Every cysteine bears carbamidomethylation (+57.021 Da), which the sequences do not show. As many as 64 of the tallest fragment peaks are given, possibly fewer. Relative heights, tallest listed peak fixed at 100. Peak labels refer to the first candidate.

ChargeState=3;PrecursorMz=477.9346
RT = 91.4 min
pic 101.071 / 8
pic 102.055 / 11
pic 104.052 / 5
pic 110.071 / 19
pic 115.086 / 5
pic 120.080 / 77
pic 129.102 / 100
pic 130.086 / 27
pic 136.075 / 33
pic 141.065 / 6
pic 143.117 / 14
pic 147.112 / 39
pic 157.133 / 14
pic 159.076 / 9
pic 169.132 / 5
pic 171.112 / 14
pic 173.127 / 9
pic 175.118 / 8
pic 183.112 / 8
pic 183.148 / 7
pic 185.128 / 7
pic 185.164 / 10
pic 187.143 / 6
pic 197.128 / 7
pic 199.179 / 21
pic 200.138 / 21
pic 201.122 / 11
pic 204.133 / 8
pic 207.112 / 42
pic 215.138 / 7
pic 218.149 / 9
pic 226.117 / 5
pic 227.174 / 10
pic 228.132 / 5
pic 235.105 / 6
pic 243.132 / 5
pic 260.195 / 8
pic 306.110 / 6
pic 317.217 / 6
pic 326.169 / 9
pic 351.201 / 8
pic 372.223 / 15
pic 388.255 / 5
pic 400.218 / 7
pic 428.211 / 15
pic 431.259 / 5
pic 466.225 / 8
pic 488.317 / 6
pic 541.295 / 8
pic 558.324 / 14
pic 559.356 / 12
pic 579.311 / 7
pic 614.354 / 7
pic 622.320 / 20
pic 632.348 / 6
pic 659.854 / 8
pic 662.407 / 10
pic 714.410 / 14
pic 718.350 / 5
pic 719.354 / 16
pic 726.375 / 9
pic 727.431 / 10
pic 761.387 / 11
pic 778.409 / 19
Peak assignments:
ion	m/z
imm M	104.052
y1-H2O	129.102
y1-NH3	130.086
a2	143.117
y1	147.112
b2	171.112
y2-H2O	200.138
y2-NH3	201.122
y2	218.149
internal SM[+15.9949]A	306.110
y3	317.217
y4	388.255
a5	400.218
b5	428.211
b6	541.295
y6-CH4SO	558.324
y6	622.320
y14^2	659.854
y8-CH4SO	714.410
y8-NH3	761.387
y8	778.409
Shortlist:
1. LGAN[+0.9840]AILGVSM[+15.9949]AVAK	90%
Precursor error: +1.2 ppm | Backbone bonds with an ion: 10 of 14 | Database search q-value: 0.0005 | Observed mass: 1430.782 Da | Stretches of unproven order: A3-A5, G8-V9, S10-M11

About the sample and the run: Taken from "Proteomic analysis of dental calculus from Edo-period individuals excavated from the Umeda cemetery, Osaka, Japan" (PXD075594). Experimental condition: organism: Homo sapiens; material: dental calculus (archaeological). Proteolytic enzyme: trypsin. Which instrument and fragmentation? Q Exactive Plus and HCD.